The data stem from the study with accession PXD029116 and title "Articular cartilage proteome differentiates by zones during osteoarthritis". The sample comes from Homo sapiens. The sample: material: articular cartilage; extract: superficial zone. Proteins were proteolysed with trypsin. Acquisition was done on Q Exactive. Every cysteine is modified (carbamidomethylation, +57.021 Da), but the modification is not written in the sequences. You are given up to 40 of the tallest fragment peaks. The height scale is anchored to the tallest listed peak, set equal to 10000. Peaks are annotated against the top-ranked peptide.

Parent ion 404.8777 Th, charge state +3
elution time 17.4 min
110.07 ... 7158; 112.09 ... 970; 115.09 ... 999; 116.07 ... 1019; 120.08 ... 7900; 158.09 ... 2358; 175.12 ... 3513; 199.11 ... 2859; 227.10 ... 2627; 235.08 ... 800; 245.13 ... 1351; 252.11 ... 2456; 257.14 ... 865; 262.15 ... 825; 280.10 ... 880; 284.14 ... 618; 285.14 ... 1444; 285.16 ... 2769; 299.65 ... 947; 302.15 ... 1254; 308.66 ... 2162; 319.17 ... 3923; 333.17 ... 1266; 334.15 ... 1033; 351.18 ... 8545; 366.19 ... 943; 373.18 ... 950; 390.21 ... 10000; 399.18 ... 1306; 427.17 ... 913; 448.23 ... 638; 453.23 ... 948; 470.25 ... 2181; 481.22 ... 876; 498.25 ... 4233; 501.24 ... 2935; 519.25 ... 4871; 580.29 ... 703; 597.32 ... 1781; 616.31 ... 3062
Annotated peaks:
* 175.12 = y1
* 262.15 = y2
* 319.17 = y3
* 390.21 = y4
* 519.25 = y5
* 616.31 = y6
* 308.66 = y6^2
* 351.18 = b3
* 498.25 = b4
* 597.32 = b5
* 158.09 = y1-NH3
* 245.13 = y2-NH3
* 302.15 = y3-NH3
* 373.18 = y4-NH3
* 501.24 = y5-H2O
* 299.65 = y6-H2O^2
* 333.17 = b3-H2O
* 334.15 = b3-NH3
* 481.22 = b4-NH3
* 580.29 = b5-NH3
* 470.25 = a4
* 199.11 = PE-CO internal
* 227.10 = PE internal
* 252.11 = NH internal
* 257.14 = HF-CO internal
* 285.14 = HF internal
* 399.18 = NHF internal
* 110.07 = H immonium
* 112.09 = R-NH3 immonium
* 120.08 = F immonium
Proposed peptide: VNHFVPEAGSR (99%)
Mods: none | Elemental formula: C53H81N17O16 | Theoretical neutral mass: 1211.6047 Da | From protein: Collagen alpha-3(VI) chain (COL6A3, P12111) | Organism: Homo sapiens | Neutral mass: 1211.611 Da | Stretches of unproven order: V1-H3